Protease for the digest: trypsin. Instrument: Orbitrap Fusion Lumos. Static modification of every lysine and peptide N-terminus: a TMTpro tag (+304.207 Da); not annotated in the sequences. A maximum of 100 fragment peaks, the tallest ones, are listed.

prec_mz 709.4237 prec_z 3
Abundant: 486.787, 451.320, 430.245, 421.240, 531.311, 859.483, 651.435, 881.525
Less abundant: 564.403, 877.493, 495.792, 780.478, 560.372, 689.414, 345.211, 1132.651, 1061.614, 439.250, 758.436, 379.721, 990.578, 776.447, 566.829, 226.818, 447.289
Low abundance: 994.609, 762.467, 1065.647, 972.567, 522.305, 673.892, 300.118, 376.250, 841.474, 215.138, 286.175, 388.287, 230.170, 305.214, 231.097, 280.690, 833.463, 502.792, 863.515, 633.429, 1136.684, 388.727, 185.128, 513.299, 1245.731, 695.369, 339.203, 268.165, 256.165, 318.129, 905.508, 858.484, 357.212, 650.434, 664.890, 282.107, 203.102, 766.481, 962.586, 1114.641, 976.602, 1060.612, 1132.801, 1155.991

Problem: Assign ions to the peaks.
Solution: 451.320: y1+ +K | 564.403: y2+ +L | 651.435: y3+ +S | 780.478: y4+ +E | 881.525: y5+ +T | 994.609: y6+ +I | 1065.647: y7+ +A | 1136.684: y8+ +A | 376.250: b1+ +A | 447.289: b2+ +A | 560.372: b3+ +L | 689.414: b4+ +E | 776.447: b5+ +S | 877.493: b6+ +T | 990.578: b7+ +L | 1061.614: b8+ +A | 1132.651: b9+ +A | 1245.731: b10+ +I | 633.429: y3-H2O+ | 762.467: y4-H2O+ | 863.515: y5-H2O+ | 976.602: y6-H2O+ | 758.436: b5-H2O+ | 859.483: b6-H2O+ | 972.567: b7-H2O+ | 1114.641: b9-H2O+ | 962.586: a7+ | 185.128: int. AL | 203.102: int. TE-CO | 215.138: int. TL | 231.097: int. TE | 256.165: int. LAA | 268.165: int. TLA-H2O | 286.175: int. TLA | 300.118: int. EST-H2O | 318.129: int. EST | 357.212: int. TLAA | 305.214: cleaved tag

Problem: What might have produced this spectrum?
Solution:
1. AALESTLAAITESLK (99%)

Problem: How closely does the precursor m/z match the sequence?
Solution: +0.1 ppm, based on a calculated m/z of 709.4237.